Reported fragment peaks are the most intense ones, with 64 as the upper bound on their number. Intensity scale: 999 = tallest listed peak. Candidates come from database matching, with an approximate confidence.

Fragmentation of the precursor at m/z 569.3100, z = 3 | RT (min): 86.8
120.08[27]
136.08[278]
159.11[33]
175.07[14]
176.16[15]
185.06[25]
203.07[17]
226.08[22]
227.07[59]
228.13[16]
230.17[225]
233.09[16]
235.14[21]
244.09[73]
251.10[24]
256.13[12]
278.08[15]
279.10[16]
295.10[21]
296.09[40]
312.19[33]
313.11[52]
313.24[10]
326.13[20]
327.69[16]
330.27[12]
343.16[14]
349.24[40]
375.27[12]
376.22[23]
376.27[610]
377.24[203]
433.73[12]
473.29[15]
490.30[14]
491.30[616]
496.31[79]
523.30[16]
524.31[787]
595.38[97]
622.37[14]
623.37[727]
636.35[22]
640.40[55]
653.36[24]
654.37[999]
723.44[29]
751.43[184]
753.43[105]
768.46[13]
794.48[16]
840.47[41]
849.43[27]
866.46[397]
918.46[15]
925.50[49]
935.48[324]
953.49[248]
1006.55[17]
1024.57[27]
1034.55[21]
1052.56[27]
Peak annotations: F immonium 120.08; Y immonium 136.08; internal DS-CO 175.07; internal DS-H2O 185.06; internal DS 203.07; internal VQ 228.13; whole tag 230.17; internal QD 244.09; internal YD-CO 251.10; internal YD 279.10; y3(2+) 327.69; internal VQD 343.16; a1 349.24; y1 376.27; b1 377.24; y2-H2O 473.29; y2 491.30; a2 496.31; b2 524.31; a3 595.38; b3 623.37; y3-H2O 636.35; y3 654.37; a4 723.44; b4 751.43; y4 753.43; y5 840.47; b5-NH3 849.43; b5 866.46; a6 925.50; b6-H2O 935.48; b6 953.49; a7 1024.57; b7-H2O 1034.55; b7 1052.56
Peptide: (tmt)-FFVQDSVYDK(tmt)
Certainty: very strong
Other contenders: none
Mods: a TMT 6/10/11-plex tag on the N-terminus and a TMT 6/10/11-plex tag on K10
Chemical formula: C75[13C]8H122N14[15N]2O22
Calculated mass: 1704.9129 Da
Matched intensity: 91%
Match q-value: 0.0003

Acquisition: Species: Drosophila melanogaster. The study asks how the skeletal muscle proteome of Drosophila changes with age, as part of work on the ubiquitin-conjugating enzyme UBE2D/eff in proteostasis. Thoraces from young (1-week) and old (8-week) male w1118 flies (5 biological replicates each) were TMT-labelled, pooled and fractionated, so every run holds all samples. Sample conditions: run type: fraction series; strain: w1118; material: thorax (skeletal muscle), male; mixed conditions: age 1 week and 8 weeks; fraction: 3. The protease here was trypsin. Fragmentation by HCD; spectra measured on Orbitrap Fusion.